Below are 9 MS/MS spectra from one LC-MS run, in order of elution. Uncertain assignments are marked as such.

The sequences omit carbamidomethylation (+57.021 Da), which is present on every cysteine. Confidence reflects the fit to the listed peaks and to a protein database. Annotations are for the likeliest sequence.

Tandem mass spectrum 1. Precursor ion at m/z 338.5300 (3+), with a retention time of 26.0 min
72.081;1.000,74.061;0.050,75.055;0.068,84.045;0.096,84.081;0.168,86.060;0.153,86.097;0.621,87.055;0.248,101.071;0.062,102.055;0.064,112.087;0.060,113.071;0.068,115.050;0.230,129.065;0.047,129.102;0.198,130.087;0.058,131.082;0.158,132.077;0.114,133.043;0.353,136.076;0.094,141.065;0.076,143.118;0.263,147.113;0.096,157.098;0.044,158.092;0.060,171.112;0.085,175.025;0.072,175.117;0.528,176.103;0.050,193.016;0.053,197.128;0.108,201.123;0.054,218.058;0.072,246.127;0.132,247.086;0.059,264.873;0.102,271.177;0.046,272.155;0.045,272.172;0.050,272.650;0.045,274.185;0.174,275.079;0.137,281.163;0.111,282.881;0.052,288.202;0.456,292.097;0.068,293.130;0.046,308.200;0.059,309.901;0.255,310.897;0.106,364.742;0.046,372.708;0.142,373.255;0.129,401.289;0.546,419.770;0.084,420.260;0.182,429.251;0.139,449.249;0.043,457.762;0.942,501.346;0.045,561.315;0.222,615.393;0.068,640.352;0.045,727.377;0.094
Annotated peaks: y1 at 175.117, y2 at 272.172, y6++ at 372.708, y7++ at 429.251, y8++ at 457.762, b2 at 157.098, y1-NH3 at 158.092, y5-NH3 at 640.352, y6-NH3 at 727.377, y8-NH3++ at 449.249, a2 at 129.102, Imm-V at 72.081, Imm-T at 74.061, Imm-Q-NH3 at 84.045, Imm-L/I at 86.097, Imm-Q at 101.071, Imm-R-NH3 at 112.087
Candidate: VGLSTQRPR
Confidence in the match: 55%

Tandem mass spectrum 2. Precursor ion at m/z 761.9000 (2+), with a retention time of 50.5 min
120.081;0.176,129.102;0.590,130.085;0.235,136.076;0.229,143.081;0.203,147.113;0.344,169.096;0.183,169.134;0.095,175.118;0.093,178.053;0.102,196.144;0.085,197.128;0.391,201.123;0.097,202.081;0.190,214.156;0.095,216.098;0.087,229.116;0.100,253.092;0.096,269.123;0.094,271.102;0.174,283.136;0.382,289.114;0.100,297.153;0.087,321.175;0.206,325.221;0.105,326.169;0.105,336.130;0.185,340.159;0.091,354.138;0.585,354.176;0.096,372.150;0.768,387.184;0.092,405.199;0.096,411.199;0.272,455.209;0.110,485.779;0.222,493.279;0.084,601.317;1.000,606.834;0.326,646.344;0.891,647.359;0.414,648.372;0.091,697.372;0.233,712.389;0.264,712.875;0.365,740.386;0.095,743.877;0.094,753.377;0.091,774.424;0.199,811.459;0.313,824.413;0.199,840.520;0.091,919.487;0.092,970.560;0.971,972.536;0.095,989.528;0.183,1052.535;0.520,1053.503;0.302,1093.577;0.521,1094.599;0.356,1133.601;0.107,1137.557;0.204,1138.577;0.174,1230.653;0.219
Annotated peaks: -
Candidate: none found

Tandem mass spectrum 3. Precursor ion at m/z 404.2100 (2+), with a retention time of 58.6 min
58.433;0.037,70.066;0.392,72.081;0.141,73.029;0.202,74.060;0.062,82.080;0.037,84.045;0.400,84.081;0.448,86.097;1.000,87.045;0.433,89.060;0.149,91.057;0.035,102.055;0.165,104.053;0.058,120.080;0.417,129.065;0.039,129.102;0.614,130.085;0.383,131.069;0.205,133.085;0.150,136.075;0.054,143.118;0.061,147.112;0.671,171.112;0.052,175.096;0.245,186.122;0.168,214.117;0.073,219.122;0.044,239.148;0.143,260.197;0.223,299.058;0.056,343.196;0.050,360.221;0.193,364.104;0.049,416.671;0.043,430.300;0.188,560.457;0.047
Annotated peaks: -
Candidate: unknown

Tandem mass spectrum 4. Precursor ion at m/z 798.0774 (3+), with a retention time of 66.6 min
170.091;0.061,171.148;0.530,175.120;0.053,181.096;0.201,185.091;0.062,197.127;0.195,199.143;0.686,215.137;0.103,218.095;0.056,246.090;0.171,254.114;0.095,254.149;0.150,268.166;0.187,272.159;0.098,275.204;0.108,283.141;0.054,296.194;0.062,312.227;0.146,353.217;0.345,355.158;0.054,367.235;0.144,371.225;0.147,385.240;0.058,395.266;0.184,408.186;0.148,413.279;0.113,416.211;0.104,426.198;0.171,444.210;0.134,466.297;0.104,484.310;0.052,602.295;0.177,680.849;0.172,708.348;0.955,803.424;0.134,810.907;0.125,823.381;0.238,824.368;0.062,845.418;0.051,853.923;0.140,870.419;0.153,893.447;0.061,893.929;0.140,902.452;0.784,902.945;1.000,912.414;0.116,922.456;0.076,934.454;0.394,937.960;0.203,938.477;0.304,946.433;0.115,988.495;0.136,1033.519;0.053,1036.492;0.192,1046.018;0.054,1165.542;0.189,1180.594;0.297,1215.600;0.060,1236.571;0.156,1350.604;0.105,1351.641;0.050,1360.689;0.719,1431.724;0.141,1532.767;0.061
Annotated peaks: -
Candidate: not identified

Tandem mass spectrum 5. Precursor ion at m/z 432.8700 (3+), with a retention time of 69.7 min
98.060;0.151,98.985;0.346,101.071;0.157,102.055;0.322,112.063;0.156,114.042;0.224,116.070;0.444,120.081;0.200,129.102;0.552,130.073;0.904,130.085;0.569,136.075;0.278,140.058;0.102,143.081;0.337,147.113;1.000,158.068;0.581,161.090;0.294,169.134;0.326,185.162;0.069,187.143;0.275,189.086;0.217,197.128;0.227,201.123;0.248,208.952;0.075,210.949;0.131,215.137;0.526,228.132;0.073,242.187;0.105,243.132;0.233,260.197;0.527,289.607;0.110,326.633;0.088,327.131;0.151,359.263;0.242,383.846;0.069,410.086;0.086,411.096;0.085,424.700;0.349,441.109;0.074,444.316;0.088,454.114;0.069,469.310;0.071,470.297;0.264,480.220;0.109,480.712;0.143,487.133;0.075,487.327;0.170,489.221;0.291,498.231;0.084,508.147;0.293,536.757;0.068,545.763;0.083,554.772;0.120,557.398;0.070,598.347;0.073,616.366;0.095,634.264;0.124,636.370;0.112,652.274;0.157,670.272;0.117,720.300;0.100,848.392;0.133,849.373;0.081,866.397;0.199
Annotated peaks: -
Candidate: no confident match

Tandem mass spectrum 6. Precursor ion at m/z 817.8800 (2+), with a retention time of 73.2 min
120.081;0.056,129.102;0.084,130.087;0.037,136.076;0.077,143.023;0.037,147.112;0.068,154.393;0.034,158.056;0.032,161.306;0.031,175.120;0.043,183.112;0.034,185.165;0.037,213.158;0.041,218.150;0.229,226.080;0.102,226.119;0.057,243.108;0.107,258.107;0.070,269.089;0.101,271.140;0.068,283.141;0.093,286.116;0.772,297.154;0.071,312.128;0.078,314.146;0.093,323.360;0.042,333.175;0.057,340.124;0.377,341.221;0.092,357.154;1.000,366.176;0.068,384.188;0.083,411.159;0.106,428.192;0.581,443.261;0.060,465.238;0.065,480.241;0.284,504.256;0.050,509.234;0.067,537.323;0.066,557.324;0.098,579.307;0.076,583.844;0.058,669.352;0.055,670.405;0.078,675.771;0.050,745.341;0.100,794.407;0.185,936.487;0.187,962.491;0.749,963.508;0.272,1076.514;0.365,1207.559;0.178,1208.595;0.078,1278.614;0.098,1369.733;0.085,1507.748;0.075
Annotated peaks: -
Candidate: no peptide assigned

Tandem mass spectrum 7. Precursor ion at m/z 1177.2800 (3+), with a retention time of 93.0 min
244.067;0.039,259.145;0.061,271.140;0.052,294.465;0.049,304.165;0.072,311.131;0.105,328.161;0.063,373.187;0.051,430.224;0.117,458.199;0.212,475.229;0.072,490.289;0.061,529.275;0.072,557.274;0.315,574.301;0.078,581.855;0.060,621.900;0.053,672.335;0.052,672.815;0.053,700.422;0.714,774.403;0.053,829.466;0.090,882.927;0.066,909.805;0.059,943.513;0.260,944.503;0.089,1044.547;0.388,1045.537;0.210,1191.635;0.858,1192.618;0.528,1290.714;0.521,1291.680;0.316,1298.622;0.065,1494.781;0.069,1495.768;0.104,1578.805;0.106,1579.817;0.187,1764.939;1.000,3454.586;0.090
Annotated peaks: -
Candidate: unknown

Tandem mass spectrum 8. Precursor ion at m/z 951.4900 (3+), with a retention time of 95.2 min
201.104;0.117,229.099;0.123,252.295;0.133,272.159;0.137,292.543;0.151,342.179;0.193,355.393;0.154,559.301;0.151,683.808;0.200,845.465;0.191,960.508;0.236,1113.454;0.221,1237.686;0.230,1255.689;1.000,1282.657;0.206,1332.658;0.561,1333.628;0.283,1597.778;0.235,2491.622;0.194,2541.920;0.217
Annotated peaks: -
Candidate: unassigned

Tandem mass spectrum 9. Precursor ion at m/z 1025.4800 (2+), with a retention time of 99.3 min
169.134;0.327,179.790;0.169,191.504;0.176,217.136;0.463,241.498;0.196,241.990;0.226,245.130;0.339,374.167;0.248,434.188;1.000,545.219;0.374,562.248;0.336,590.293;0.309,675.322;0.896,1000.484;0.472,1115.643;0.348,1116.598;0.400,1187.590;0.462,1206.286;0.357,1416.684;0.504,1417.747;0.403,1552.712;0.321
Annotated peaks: -
Candidate: none found

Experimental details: Sample origin: Saccharomyces cerevisiae. Sample details: strain: S288c (ATCC 204508); material: tryptic digest of whole cells with spiked-in protein digests; spike-in mixture: sample 1. Enzymatic digestion was performed using trypsin. Which instrument and fragmentation? Q Exactive and HCD.